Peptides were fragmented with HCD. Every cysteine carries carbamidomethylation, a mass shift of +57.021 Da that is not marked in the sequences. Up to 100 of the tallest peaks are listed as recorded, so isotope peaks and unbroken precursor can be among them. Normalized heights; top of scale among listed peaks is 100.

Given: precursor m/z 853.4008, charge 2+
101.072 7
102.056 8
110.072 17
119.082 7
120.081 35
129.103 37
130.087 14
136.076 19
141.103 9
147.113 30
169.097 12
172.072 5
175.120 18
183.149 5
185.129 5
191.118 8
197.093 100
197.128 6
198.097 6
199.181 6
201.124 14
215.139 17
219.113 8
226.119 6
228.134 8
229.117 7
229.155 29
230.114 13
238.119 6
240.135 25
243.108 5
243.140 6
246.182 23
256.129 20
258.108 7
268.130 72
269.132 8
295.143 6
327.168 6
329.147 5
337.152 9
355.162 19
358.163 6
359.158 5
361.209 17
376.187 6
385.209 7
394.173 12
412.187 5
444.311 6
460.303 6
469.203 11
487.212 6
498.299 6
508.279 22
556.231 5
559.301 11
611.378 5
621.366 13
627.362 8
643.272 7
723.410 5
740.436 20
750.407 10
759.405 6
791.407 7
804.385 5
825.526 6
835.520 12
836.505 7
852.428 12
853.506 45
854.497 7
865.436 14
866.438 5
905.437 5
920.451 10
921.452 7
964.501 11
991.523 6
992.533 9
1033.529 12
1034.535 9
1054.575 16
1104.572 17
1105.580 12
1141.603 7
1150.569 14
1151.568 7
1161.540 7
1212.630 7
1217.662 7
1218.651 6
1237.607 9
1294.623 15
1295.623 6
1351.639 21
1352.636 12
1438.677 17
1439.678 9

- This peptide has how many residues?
  Residues: 17.

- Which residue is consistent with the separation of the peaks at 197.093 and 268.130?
  The gap equals 71.037 and corresponds to alanine (A), which has a residue mass of 71.037.

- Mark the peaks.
  147.11 -> y1 +K; 246.18 -> y2 +V; 361.21 -> y3 +D; 508.28 -> y4 +F; 621.37 -> y5 +L; 750.41 -> y6 +E; 865.44 -> y7 +D; 964.50 -> y8 +V; 1150.57 -> y10 +GE; 1237.61 -> y11 +S; 1294.62 -> y12 +G; 1351.64 -> y13 +G; 1438.68 -> y14 +S; 197.09 -> b2 +[Acetyl]-GP; 268.13 -> b3 +A; 355.16 -> b4 +S; 412.19 -> b5 +G; 469.20 -> b6 +G; 556.23 -> b7 +S; 129.10 -> y1-H2O; 130.09 -> y1-NH3; 229.16 -> y2-NH3; 337.15 -> b4-H2O; 394.17 -> b5-H2O; 169.10 -> a2; 240.14 -> a3; 327.17 -> a4; 201.12 -> internal EV-CO; 229.12 -> internal EV; 238.12 -> internal PAS-H2O; 256.13 -> internal PAS; 358.16 -> internal DEL; 376.19 -> internal LFD; 102.06 -> imm. E; 120.08 -> imm. F; 198.10 -> b2+i; 269.13 -> b3+i; 866.44 -> y7+i; 1151.57 -> y10+i; 1295.62 -> y12+i; 1352.64 -> y13+i; 1439.68 -> y14+i

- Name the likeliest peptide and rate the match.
  [Acetyl]-GPASGGSGEVDELFDVK
Probability: 0.99

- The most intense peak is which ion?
  It is b2 at m/z 197.093: the first 2 residues (GP), charge 1+.

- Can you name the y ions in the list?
  y1, y2, y3, y4, y5, y6, y7, y8, y10, y11, y12, y13 and y14.

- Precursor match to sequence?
  Compared with the calculated m/z (853.3994), the error amounts to +1.6 ppm.

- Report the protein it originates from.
  Coatomer subunit epsilon (COPE, O14579), residues 7 to 23.